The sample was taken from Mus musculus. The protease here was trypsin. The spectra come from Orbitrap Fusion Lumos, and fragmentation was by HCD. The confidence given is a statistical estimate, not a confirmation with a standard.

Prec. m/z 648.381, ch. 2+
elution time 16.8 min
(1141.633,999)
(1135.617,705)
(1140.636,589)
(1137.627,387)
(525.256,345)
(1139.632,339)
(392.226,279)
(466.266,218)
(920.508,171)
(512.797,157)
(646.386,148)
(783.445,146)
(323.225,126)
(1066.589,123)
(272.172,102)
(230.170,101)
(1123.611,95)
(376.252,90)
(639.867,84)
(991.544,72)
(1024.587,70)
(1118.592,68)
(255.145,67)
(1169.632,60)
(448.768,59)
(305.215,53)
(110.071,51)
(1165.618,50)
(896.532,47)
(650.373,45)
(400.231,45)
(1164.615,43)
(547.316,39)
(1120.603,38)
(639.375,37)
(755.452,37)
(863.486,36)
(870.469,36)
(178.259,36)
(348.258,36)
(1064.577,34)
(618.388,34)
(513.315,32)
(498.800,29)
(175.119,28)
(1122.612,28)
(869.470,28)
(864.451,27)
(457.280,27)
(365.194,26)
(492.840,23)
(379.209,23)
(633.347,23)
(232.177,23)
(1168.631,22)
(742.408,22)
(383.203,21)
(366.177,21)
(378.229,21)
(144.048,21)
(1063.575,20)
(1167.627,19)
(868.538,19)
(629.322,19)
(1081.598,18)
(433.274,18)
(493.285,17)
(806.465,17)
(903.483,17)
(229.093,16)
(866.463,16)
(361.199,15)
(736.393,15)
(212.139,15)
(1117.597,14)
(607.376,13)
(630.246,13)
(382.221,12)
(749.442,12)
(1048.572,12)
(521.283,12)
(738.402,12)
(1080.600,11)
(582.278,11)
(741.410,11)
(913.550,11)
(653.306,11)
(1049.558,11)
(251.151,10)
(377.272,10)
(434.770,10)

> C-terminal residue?
R = arginine.

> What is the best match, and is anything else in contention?
[TMTpro]-AGGGVHIQPR, probability 99%

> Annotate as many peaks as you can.
110.071 imm. H, 175.119 y1, 255.145 y2-NH3, 272.172 y2, 305.215 cleaved tag, 348.258 a1, 376.252 b1, 379.209 internal-HIQ, 382.221 y3-H2O, 383.203 y3-NH3, 392.226 b6++, 400.231 y3, 433.274 b2, 448.768 b7++, 512.797 b8++, 513.315 y4, 547.316 b4, 618.388 a5, 633.347 y5-NH3, 639.375 p-H2O++, 639.867 p-NH3++, 646.386 b5, 650.373 y5, 749.442 y6, 755.452 a6, 783.445 b6, 806.465 y7, 863.486 y8, 868.538 a7, 896.532 b7, 903.483 y9-NH3, 920.508 y9, 1024.587 b8